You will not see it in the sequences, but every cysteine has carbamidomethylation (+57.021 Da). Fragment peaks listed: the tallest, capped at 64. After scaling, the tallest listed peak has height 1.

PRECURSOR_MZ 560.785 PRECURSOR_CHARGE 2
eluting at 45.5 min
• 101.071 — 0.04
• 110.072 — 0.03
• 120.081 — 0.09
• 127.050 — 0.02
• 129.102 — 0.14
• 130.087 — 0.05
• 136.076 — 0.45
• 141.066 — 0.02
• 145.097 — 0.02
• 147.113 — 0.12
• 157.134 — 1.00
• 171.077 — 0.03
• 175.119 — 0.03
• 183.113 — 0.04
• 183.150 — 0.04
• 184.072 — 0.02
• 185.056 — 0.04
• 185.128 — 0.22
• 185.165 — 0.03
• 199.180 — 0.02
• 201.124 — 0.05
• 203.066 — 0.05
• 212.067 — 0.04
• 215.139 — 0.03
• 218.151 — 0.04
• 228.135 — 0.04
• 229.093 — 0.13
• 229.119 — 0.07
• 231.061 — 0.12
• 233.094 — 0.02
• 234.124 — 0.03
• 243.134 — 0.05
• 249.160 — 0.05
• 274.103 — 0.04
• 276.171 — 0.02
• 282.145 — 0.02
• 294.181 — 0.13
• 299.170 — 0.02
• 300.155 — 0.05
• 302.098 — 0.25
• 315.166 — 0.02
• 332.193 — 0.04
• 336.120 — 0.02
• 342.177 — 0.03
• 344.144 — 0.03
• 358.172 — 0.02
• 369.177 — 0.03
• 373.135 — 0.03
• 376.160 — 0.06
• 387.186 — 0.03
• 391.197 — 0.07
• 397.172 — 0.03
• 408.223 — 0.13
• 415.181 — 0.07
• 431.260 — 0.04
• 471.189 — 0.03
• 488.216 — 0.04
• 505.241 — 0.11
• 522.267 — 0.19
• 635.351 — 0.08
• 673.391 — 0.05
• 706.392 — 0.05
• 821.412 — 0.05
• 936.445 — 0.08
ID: ALDDAINNFK
Probability: 99%
Chemical formula: C49H77N13O17
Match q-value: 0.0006
Source protein: T-complex protein 1 subunit theta (CCT8, Q7K3J0)
Location: 391-400
Protein's organism: Drosophila melanogaster
Measured neutral mass: 1119.555 Da
Order not fixed by the main ion series: A1-L2
Explained peaks: 147.113 is y1 | 294.181 is y2 | 408.223 is y3 | 522.267 is y4 | 635.351 is y5 | 706.392 is y6 | 821.412 is y7 | 936.445 is y8 | 185.128 is b2 | 300.155 is b3 | 415.181 is b4 | 129.102 is y1-H2O | 130.087 is y1-NH3 | 276.171 is y2-H2O | 391.197 is y3-NH3 | 505.241 is y4-NH3 | 282.145 is b3-H2O | 397.172 is b4-H2O | 157.134 is a2 | 387.186 is a4 | 201.124 is internal LD-CO | 203.066 is internal DD-CO | 228.135 is internal IN | 229.093 is internal NN | 229.119 is internal LD | 231.061 is internal DD | 299.170 is internal AIN | 302.098 is internal DDA | 342.177 is internal INN | 344.144 is internal LDD | 376.160 is internal NNF | 120.081 is imm F

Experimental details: Organism(s): Drosophila melanogaster. Proteolytic enzyme: trypsin. Instrument and fragmentation method: Q Exactive, HCD.